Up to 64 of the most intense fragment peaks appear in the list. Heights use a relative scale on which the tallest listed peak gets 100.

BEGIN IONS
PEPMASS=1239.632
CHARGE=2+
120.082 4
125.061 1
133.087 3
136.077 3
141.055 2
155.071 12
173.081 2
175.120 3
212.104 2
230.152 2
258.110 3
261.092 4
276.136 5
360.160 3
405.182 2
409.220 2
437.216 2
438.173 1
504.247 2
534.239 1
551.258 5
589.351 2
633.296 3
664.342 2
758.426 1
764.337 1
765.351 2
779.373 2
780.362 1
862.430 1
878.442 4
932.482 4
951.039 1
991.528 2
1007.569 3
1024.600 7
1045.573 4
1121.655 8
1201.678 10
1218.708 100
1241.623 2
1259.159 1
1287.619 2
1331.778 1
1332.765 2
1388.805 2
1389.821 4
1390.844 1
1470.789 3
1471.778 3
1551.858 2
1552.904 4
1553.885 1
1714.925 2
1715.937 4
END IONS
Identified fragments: 175.120 -> y(1) +R | 589.351 -> y(5) | 1024.600 -> y(10) | 1121.655 -> y(11) +P | 1218.708 -> y(12) +P | 1331.778 -> y(13) +L | 1388.805 -> y(14) +G | 1551.858 -> y(15) +Y | 1714.925 -> y(16) +Y | 261.092 -> b(2) +ME | 360.160 -> b(3) +V | 764.337 -> b(6) +FQE | 1007.569 -> y(10)-NH3 | 1201.678 -> y(12)-NH3 | 258.110 -> internal-QE | 276.136 -> internal-FQ | 405.182 -> internal-FQE | 504.247 -> internal-EVFQ | 120.082 -> imm F | 136.077 -> imm Y | 1715.937 -> y(16) M+1
Sequence: MEVFQEYYGLPPPPGAIGPFLR
Estimated confidence: 0.99
Mods: none; Elemental formula: C119H172N26O30S; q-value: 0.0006; Organism: Homo sapiens; Observed mass: 2477.249 Da; Residues whose order the peaks leave open: M1-E2, F4-E6, P13-I17, G18-L21

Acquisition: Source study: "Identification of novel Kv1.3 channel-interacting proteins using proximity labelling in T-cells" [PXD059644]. The material is from Homo sapiens. Proximity-labelling proteomics to find proteins interacting with the Kv1.3 potassium channel in Jurkat T cells. TurboID was fused to the N or C terminus of Kv1.3, or to a C-terminal fusion lacking the PDZ-binding motif, and stably expressed. Biotinylated proteins (streptavidin pull-down) and whole-cell proteomes were compared with untransduced control cells (n=3 per group). Sample conditions: strain: Jurkat clone E6-1; material: cells; medium: RPMI-1640 with 10% FBS. enzyme=trypsin. Measured on Q Exactive. Note that fragments of known charge are reported as if singly charged.